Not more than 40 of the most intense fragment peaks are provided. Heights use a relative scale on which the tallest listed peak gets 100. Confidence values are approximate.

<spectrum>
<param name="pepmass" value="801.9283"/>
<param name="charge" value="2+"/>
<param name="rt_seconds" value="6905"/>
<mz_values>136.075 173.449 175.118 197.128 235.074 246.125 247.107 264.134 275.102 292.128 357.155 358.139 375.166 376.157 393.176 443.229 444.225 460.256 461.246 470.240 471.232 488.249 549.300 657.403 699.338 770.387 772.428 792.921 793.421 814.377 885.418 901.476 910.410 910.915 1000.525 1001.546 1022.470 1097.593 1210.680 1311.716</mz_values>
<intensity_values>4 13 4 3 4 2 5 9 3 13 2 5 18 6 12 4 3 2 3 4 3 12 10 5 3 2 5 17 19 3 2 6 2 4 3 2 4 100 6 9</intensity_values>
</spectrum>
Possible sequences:
1. QYTIPVEDALQAVR	0.99
Modified residues: none
Theoretical neutral mass: 1601.8413 Da
Intensity explained: 75%
Source protein: Meso-diaminopimelate D-dehydrogenase (WMQ36_19065, A0ABV1D9K9)
Position in protein: 171-184
Protein's organism: Enterocloster hominis
Interpreted peaks: y1 = 175.118; y6 = 657.403; y7 = 772.428; y8 = 901.476; y10 = 1097.593; y10 2+ = 549.300; y11 = 1210.680; y12 = 1311.716; b2 = 292.128; b3 = 393.176; b2-NH3 = 275.102; b3-H2O = 375.166; b4-H2O = 488.249; a2 = 264.134; prec-H2O 2+ = 792.921; prec-NH3 2+ = 793.421; internal PV = 197.128; imm. Y = 136.075

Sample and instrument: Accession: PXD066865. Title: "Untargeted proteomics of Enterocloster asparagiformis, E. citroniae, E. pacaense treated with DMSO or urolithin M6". Proteins were digested with trypsin. Acquisition instrument: Orbitrap Fusion.